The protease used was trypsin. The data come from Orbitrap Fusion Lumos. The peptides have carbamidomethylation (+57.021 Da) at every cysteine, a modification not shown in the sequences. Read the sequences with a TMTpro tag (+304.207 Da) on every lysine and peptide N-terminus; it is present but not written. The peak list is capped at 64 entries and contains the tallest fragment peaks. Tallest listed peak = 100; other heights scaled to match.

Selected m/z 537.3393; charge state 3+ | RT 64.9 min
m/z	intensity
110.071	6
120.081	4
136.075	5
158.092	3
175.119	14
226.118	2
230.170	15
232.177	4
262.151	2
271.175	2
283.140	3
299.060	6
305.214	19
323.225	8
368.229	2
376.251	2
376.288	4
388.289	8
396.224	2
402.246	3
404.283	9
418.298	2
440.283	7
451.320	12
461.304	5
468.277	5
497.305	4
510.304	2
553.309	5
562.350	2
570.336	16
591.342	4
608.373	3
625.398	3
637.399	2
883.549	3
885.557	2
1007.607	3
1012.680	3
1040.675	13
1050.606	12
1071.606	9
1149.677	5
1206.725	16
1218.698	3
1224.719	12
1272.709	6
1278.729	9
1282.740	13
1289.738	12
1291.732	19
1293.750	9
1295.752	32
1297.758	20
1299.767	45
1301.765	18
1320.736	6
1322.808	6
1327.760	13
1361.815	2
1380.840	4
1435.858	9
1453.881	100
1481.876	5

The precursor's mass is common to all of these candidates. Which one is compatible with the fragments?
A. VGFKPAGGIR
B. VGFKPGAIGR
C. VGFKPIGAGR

A; VGFKPAGGIR.

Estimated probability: 0.99
Assigned peaks: 305.214 [whole tag], 1206.725 [y9], 570.336 [y6], 175.119 [y1], 1040.675 [b4], 404.283 [b1], 1322.808 [b8], 461.304 [b2], 553.309 [y6-NH3], 376.288 [a1], 120.081 [F immonium], 608.373 [b3], 402.246 [y4], 158.092 [y1-NH3], 1012.680 [a4], 271.175 [y2-NH3]